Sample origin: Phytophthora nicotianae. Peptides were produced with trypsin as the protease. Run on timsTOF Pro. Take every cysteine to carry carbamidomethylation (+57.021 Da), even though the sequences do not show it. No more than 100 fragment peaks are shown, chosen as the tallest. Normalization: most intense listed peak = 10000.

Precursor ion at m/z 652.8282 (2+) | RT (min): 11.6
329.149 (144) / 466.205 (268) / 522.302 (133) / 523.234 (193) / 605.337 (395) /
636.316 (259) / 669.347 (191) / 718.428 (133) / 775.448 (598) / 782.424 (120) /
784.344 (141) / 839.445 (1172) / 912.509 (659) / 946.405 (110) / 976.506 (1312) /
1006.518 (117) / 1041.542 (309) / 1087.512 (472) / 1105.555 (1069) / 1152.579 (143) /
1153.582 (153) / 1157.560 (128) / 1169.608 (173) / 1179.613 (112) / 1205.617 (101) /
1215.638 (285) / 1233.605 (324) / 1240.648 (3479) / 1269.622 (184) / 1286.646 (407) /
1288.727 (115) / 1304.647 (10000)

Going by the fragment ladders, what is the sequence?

The 2+ precursor ion, m/z 652.8282, has neutral mass 1303.642 Da.

The y ladder begins at 19.018 (water plus a proton) and is read from the C-terminus:
y ion 522.302: +503.284 = an unresolved gap
y ion 669.347: +147.045 = M(+15.99)
y ion 782.424: +113.077 = L/I
y ion 839.445: +57.021 = G
y ion 976.506: +137.061 = H
y ion 1105.555: +129.049 = E
y ion 1233.605: +128.050 = Q
Remainder from the last y ion to MH+: 71.04 = A

b ions: N-terminus first, starting mass one proton (1.007):
b ion 329.149: +328.142 = an unresolved gap
b ion 466.205: +137.056 = H
b ion 523.234: +57.029 = G
b ion 636.316: +113.082 = L/I
b ion 946.405: +310.089 = a gap, perhaps M(+15.99) + Y
Step from the final b ion to the whole peptide (MH+ - H2O): 340.23 = an unresolved gap

From b 946.405, y 522.302 and the neutral mass: 163.05 = Y

The steps fix AQEHGLM(ox)Y{340.23}, where a mass stands for residues that they leave open. Mass does not tell L from I, so L stands for either.

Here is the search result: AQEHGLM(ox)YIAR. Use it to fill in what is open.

Gap 340.23 -> IAR (340.222)
Calculated mass 1303.634 Da; observed 1303.642 Da.

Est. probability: 99%
Ion assignments: 329.149: b(3); 466.205: b(4); 522.302: y(4); 523.234: b(5); 636.316: b(6); 669.347: y(5); 718.428: y(6)-CH4SO; 775.448: y(7)-CH4SO; 782.424: y(6); 839.445: y(7); 912.509: y(8)-CH4SO; 946.405: b(8); 976.506: y(8); 1105.555: y(9); 1169.608: y(10)-CH4SO; 1233.605: y(10); 1304.647: precursor